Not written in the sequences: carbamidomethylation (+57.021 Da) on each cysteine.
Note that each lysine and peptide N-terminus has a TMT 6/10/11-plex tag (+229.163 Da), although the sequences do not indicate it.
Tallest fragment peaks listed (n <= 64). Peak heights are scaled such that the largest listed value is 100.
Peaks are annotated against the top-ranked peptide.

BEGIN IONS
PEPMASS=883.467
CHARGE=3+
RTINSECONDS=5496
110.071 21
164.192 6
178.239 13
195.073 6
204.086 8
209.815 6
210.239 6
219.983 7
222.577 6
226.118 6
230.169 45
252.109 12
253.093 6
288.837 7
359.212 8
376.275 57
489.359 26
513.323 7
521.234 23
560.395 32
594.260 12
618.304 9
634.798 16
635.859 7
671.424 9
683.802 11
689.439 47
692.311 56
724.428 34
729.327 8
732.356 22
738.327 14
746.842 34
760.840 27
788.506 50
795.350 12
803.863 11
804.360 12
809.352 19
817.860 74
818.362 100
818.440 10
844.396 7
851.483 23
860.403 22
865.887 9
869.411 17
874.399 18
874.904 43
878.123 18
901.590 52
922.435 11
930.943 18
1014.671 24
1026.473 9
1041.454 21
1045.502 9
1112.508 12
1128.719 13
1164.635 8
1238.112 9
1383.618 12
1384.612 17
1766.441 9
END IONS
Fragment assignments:
y1: 376.275
y2: 489.359
y3: 560.395
y4: 689.439
y5: 788.506
y6: 901.590
y7: 1014.671
y8: 1128.719
b1: 359.212
b4: 732.356
b5: 869.411
b7: 1041.454
b7^2: 521.234
b9^2: 634.798
b10: 1383.618
b10^2: 692.311
b11^2: 760.840
b12^2: 817.860
b13^2: 874.399
b14^2: 930.943
y4-18: 671.424
b10-17^2: 683.802
b12-17^2: 809.352
b13-17^2: 865.887
b14-17^2: 922.435
int. NH: 252.109
int. DH: 253.093
imm H: 110.071
intact tag: 230.169
b12^2 isotope: 818.362
b10 isotope: 1384.612
Call: ECVNHGDLNDHNILVEAIK (0.99)
Modifications: only the fixed ones | Formula: C108[13C]8H188N30[15N]2O36S | Intensity explained: 68% | Species: Felis catus | Residues whose order the peaks leave open: C2-N4, G6-D7, L8-N9

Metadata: Organism(s): Felis catus. Conditions of this sample: material: kidney cortex. The proteins had been digested by trypsin. Acquisition instrument: Orbitrap Fusion Lumos.